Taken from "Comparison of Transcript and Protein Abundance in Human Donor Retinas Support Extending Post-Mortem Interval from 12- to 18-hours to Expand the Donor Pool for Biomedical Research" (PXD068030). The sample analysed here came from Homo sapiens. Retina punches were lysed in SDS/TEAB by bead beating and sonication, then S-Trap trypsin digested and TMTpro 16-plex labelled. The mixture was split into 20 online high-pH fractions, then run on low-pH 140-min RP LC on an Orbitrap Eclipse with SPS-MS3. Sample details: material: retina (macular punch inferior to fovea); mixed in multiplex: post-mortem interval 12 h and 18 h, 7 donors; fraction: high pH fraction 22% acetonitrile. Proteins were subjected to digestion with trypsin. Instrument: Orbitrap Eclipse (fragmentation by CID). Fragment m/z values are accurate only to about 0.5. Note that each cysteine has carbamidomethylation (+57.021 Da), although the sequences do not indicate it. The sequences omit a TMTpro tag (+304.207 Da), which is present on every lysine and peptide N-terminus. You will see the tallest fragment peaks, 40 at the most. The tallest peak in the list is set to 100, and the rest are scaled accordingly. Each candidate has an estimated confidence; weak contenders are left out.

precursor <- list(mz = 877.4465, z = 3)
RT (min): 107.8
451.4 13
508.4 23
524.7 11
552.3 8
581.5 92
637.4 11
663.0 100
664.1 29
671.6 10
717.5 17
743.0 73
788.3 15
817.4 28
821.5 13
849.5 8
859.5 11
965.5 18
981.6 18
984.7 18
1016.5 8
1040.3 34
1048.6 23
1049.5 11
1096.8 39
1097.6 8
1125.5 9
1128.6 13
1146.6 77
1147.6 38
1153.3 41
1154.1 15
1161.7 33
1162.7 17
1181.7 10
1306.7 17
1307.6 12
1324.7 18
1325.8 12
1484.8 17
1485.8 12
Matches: {"EGILSDEIYCPPETAVLLGSY": "90%"}
Mods: only the fixed ones
Molecular formula: C112[13C]7H185N23[15N]2O39S
Matched intensity: 72%
Bond coverage: 9 of 20
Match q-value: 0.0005
Protein: Ezrin (EZR, P15311)
Measured neutral mass: 2629.318 Da
Cleavage: one end was not made by the enzyme
Stretches of unproven order: E1-L4, S5-E7, P11-V16, S20-Y21
Interpreted peaks: 552.3 is y5, 581.5 is b8(2+), 663.0 is b9(2+), 717.5 is b4, 743.0 is b10(2+), 981.6 is b15-H2O(2+), 1040.3 is b16(2+), 1048.6 is b7, 1096.8 is b17(2+), 1146.6 is y11, 1147.6 is y11 13C, 1153.3 is b18(2+), 1161.7 is b8, 1162.7 is b8 13C, 1181.7 is b19(2+), 1306.7 is y12, 1307.6 is y12 13C, 1324.7 is b9, 1325.8 is b9 13C, 1484.8 is b10, 1485.8 is b10 13C